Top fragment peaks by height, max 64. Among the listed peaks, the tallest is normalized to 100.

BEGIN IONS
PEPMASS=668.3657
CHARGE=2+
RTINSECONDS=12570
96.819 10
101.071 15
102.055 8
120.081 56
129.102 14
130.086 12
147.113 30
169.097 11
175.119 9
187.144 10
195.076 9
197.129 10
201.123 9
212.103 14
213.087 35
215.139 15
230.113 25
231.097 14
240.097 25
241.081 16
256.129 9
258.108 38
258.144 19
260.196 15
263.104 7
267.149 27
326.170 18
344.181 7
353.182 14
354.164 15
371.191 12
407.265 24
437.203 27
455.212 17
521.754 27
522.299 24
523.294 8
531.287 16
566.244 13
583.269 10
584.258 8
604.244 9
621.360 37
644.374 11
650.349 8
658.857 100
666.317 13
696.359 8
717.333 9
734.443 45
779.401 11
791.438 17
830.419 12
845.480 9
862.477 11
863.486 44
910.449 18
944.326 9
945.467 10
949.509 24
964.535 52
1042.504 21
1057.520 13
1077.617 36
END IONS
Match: QELTEIVDFLK at M+1 (90%)
Bond coverage: 8 of 10
Measured neutral mass: 1334.717 Da (M+1 peak)
Stretches of unproven order: Q1-E2, V7-D8
Interpreted peaks: 658.86 [precursor-H2O++]; 120.08 [F immonium]; 964.54 [y_8]; 734.44 [y_6]; 863.49 [y_7]; 258.11 [b_2]; 621.36 [y_5]; 1077.62 [y_9]; 213.09 [internal-TE-H2O]; 147.11 [y_1]; 240.10 [b_2-H2O]; 230.11 [a_2]; 407.27 [y_3]; 326.17 [internal-ELT-H2O]; 910.45 [b_8-H2O]; 455.21 [b_4-NH3]; 241.08 [b_2-NH3]; 260.20 [y_2]; 215.14 [internal-LT]; 354.16 [b_3-NH3]; 101.07 [a_1]; 353.18 [b_3-H2O]; 129.10 [y_1-H2O]; 231.10 [internal-TE]; 1057.52 [b_9-H2O]; 130.09 [y_1-NH3]; 371.19 [b_3]; 197.13 [internal-LT-H2O]; 583.27 [b_5-H2O]; 187.14 [internal-LT-CO]; 845.48 [y_7-H2O]; 696.36 [b_6-H2O]; 584.26 [b_5-NH3]; 102.06 [E immonium]; 263.10 [internal-DF]; 344.18 [internal-ELT]

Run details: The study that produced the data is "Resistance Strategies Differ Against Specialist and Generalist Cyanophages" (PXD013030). The sample: organism: Synechococcus; treatment: cyanophage infection. Proteolysis: trypsin. The mass spectrometer used was Q Exactive, with HCD as the fragmentation method.